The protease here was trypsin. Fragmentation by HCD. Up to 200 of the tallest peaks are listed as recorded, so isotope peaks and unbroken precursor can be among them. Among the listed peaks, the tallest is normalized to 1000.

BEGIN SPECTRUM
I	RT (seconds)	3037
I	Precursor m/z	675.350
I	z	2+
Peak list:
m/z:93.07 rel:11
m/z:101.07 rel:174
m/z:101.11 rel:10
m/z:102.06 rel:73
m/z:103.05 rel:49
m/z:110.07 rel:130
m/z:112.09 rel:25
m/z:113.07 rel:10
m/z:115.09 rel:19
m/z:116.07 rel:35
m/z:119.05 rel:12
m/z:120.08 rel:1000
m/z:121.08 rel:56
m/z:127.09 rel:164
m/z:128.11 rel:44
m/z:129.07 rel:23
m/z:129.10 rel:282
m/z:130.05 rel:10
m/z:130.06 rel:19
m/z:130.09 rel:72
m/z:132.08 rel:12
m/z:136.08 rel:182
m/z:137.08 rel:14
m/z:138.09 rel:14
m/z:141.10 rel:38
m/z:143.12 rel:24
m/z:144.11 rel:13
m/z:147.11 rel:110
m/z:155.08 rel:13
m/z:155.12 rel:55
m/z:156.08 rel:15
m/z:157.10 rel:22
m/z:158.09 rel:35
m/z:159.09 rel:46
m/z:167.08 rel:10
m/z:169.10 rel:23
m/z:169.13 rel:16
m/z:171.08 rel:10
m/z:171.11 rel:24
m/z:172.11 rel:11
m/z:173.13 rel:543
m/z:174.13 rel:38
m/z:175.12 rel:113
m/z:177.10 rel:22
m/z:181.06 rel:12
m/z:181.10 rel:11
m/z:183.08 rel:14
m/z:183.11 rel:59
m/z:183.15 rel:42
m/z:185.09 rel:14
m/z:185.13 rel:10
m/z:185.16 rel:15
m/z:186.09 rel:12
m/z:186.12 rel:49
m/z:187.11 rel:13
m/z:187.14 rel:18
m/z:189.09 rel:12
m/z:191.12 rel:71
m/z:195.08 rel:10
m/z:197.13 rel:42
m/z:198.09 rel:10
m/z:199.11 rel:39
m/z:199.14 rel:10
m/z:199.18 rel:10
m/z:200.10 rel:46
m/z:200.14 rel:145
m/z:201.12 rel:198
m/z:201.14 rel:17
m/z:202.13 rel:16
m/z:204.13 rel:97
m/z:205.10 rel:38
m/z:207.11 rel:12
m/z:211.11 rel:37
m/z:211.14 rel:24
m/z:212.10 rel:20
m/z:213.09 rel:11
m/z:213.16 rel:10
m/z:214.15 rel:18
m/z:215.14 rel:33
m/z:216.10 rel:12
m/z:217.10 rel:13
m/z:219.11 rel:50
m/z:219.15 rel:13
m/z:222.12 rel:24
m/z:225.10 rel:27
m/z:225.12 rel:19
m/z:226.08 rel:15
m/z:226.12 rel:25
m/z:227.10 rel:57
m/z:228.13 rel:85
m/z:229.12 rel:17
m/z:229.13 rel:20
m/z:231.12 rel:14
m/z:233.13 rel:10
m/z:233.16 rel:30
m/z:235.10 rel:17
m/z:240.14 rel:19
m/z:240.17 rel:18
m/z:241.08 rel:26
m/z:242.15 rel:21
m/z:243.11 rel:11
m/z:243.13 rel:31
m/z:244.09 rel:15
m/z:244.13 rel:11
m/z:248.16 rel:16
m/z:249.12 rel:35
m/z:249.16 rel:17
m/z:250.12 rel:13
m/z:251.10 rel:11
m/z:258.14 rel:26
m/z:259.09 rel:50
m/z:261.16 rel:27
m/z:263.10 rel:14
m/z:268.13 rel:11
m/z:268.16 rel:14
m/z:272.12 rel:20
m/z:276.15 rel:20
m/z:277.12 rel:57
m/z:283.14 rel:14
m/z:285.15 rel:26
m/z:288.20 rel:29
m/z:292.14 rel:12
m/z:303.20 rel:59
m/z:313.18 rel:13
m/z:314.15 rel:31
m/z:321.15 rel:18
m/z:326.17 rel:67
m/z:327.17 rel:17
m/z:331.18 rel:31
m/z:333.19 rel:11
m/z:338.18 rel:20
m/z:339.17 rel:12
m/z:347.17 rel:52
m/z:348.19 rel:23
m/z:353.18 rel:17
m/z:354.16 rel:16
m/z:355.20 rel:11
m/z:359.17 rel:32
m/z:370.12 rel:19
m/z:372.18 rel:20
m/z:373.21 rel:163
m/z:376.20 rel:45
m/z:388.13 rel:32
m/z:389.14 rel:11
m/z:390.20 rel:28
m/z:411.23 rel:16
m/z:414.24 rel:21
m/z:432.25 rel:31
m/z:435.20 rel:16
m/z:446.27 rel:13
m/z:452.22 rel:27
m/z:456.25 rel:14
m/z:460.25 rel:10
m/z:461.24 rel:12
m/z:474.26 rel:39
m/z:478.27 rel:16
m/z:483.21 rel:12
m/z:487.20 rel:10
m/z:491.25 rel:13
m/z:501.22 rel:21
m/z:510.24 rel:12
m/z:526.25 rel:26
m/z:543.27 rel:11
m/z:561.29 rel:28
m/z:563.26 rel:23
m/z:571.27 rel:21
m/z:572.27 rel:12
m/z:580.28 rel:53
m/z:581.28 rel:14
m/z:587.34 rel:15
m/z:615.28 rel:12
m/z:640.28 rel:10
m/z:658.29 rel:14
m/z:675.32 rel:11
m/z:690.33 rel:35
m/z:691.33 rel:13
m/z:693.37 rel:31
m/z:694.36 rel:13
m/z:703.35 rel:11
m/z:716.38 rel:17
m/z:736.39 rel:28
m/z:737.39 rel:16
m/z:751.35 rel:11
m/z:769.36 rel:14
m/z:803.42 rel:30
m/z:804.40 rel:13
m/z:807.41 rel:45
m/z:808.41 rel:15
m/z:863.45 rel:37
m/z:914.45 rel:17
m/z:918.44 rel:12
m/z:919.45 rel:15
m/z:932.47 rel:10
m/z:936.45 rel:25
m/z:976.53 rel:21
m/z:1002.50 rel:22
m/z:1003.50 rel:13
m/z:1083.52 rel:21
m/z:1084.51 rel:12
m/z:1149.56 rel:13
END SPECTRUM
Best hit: TVFAQIEEEVGK
Probability correct: 99%
PTMs: none; Calculated mass: 1348.6874 Da; Bond coverage: 9 of 11; Neutral mass: 1348.685 Da; Order not fixed by the main ion series: T1-V2, A4-Q5
Annotated peaks: y(1)+ (147.11), y(2)+ (204.13), y(3)+ (303.20), y(4)+ (432.25), y(5)+ (561.29), y(6)+ (690.33), y(7)+ (803.42), y(9)+ (1002.50), b(2)+ (201.12), b(3)+ (348.19), y(1)-H2O+ (129.10), y(1)-NH3+ (130.09), y(2)-H2O+ (186.12), y(2)-NH3+ (187.11), y(4)-H2O+ (414.24), y(5)-H2O+ (543.27), y(8)-NH3+ (914.45), b(2)-H2O+ (183.11), a(2)+ (173.13), AQI internal (313.18), FAQ internal (347.17), EEE-H2O internal (370.12), IEE internal (372.18), EEE internal (388.13), FAQI internal (460.25), EEEV internal (487.20), IEEE internal (501.22), imm. Q (101.07), imm. K (101.11), imm. E (102.06), imm. F (120.08), imm. F isotope (121.08), a(2)+ isotope (174.13), b(2)+ isotope (202.13), y(6)+ isotope (691.33), y(9)+ isotope (1003.50)